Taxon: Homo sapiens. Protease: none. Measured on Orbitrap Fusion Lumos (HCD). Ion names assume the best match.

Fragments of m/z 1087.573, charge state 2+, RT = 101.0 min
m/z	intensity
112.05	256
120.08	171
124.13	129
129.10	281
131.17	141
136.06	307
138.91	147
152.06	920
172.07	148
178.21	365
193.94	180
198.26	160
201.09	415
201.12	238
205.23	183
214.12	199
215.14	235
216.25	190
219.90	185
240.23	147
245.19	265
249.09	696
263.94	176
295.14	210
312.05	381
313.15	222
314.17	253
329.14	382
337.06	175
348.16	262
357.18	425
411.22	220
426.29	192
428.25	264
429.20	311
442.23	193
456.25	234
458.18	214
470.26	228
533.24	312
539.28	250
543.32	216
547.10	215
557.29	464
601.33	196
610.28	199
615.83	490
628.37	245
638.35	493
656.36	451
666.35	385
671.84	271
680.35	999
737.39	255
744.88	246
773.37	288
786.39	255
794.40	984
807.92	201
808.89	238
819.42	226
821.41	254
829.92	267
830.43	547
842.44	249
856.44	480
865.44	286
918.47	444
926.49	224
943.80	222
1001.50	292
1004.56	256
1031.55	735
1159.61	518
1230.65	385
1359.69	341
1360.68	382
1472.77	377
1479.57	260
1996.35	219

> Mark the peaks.
m/z 245.19: y2 +LI
m/z 249.09: b2 +TM[Oxidation]
m/z 348.16: b3 +V
m/z 533.24: b5 +GQ
m/z 918.47: b9
m/z 1031.55: b10 +I
m/z 1159.61: b11 +Q
m/z 1230.65: b12 +A
m/z 615.83: b12++
m/z 1359.69: b13 +E
m/z 680.35: b13++
m/z 1472.77: b14 +I
m/z 794.40: b15++ +D
m/z 829.92: b16++ +A
m/z 865.44: b17++ +A
m/z 926.49: y9-H2O
m/z 671.84: b13-NH3++
m/z 821.41: b16-NH3++
m/z 856.44: b17-H2O++
m/z 214.12: internal AAA
m/z 314.17: internal AEI
m/z 329.14: internal QAE
m/z 429.20: internal AEID
m/z 442.23: internal IQAE
m/z 1360.68: b13 isotope

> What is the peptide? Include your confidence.
TM[Oxidation]VGQGKTVIQAEIDAAAELI
Estimated confidence: secure, 99%
Not ruled out: none in contention

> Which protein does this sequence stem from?
Delta-1-pyrroline-5-carboxylate dehydrogenase, mitochondrial (ALDH4A1, P30038), residues 147 to 167.